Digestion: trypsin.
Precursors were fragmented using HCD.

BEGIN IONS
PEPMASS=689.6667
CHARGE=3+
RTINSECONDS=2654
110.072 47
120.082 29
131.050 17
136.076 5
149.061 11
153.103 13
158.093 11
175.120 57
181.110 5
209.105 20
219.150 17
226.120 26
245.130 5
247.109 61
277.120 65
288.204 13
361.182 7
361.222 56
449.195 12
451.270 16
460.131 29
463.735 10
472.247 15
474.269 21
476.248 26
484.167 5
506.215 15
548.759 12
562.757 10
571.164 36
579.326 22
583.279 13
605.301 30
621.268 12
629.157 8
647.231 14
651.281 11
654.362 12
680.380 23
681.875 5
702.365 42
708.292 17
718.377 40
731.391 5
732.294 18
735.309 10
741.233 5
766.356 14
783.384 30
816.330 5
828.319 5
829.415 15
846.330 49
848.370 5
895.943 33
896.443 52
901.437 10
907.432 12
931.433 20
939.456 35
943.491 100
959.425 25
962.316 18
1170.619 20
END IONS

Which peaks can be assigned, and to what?
y1 +R 175.12; y3 +VS 361.22; y4 +D 476.25; y6 +LE 718.38; y8 +PQ 943.49; y8++ 472.25; y10 +NI 1170.62; y15++ 895.94; y16++ +S 939.46; b2 +[Acetyl]-FS 277.12; b7++ 449.20; b8++ +N 506.22; b9++ +I 562.76; y1-NH3 158.09; y7-NH3 829.42; y8-NH3++ 463.74; PQ internal 226.12; PQLED internal 583.28; imm(F) 120.08; imm(Y) 136.08; y15++ M+1 896.44

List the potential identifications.
[Acetyl]-FSGYREDNIPQLEDVSR - secure

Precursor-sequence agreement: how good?
Calculated m/z: 689.6641; error: +3.8 ppm.